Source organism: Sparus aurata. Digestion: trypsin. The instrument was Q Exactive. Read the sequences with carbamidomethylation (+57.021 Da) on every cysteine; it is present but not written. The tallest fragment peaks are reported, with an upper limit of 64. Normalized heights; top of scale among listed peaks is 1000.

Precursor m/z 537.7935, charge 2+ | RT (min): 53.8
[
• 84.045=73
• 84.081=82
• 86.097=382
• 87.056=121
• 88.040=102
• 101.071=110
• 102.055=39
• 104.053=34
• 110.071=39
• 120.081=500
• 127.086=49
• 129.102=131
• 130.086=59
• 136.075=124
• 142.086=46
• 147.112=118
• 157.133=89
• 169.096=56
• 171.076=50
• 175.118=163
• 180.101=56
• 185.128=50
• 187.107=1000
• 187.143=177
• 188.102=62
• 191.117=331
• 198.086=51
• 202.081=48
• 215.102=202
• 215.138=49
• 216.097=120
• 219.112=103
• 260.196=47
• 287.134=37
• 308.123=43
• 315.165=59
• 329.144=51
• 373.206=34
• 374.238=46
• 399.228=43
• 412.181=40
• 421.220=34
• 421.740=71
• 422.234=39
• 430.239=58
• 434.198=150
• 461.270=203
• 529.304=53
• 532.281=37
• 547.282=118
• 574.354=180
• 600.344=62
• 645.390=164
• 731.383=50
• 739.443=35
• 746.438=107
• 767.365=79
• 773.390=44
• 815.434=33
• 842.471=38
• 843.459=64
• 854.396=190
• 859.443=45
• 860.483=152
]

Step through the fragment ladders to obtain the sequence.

The neutral mass calculated from the precursor m/z 537.7935 and charge 2+ is 1073.572 Da.

In the y series, reading runs from the C-terminus and begins at water plus a proton (19.018):
y1 147.112: +128.094 = K
y2 260.196: +113.084 = L/I
y3 374.238: +114.042 = N
y4 461.270: +87.032 = S
y5 574.354: +113.084 = L/I
y6 645.390: +71.036 = A
y7 746.438: +101.048 = T
y8 860.483: +114.045 = N
The whole peptide (MH+) lies 214.10 above the last y ion, matching possibly D + V (order not shown)

b series, read from the N-terminus, starting from a proton (1.007):
b2 215.102: +214.095 = possibly D + V (order not shown)
b3 329.144: +114.042 = N

Combined: {214.095}NTALSNLK. These steps give only the mass of each gap. Mass does not tell L from I, so L stands for either.

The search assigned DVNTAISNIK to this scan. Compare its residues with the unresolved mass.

DV accounts for the 214.095 gap (calc. 214.095).
The peptide's calculated mass is 1073.572 Da.

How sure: confident, 99%
Fragment matches: 84.081 [K-NH3 immonium] | 86.097 [L/I immonium] | 87.056 [N immonium] | 88.040 [a1+] | 129.102 [y1-H2O+] | 130.086 [y1-NH3+] | 147.112 [y1+] | 157.133 [internal AI-CO] | 185.128 [internal AI] | 187.107 [a2+] | 188.102 [internal NT-CO] | 198.086 [internal NT-H2O] | 202.081 [internal SN] | 215.102 [b2+] | 216.097 [internal NT] | 260.196 [y2+] | 287.134 [internal NTA] | 315.165 [internal VNT] | 329.144 [b3+] | 373.206 [internal TAIS] | 374.238 [y3+] | 412.181 [b4-H2O+] | 421.740 [y8-H2O++] | 422.234 [y8-NH3++] | 461.270 [y4+] | 574.354 [y5+] | 645.390 [y6+] | 746.438 [y7+] | 842.471 [y8-H2O+] | 843.459 [y8-NH3+] | 860.483 [y8+]